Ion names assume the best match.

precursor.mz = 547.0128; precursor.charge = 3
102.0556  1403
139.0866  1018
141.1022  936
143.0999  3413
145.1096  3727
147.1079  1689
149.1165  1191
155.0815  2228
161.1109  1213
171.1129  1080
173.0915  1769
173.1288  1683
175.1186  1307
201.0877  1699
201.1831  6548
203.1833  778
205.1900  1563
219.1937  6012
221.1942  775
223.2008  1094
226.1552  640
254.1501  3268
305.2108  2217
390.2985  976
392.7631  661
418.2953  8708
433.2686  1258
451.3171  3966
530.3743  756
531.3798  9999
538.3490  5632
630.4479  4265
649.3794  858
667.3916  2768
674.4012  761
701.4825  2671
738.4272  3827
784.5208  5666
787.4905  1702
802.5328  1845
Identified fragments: 451.3171 y1 | 738.4272 y4 | 418.2953 b1 | 531.3798 b2 | 701.4825 b4 | 390.2985 a1 | 305.2108 cleaved tag
Proposed sequence: [iTRAQ8plex]-LLIGLSTADK[iTRAQ8plex] (0.95) or [iTRAQ8plex]-LLIGLSATDK[iTRAQ8plex] (0.05)
The order of two neighbouring residues is in doubt.
Mods: an iTRAQ 8-plex tag on the N-terminus and an iTRAQ 8-plex tag on K10; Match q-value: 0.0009; Protein match: Bridge-like lipid transfer protein family member 2 (A0A3Q1ED73); Protein's organism: Acanthochromis polyacanthus; Neutral mass: 1638.017 Da

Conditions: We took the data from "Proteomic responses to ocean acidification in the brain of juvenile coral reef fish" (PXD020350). The sample is from Acanthochromis polyacanthus. Experimental condition: material: whole brain; time: juvenile, 5 weeks old; extract: protein, tryptic peptides, SCX fractionated; mixed channels: control and elevated CO2 (short-term, long-term, inter-generational) for sensitive and tolerant parental phenotypes. The digestion used trypsin. The mass spectrometer was Q Exactive HF.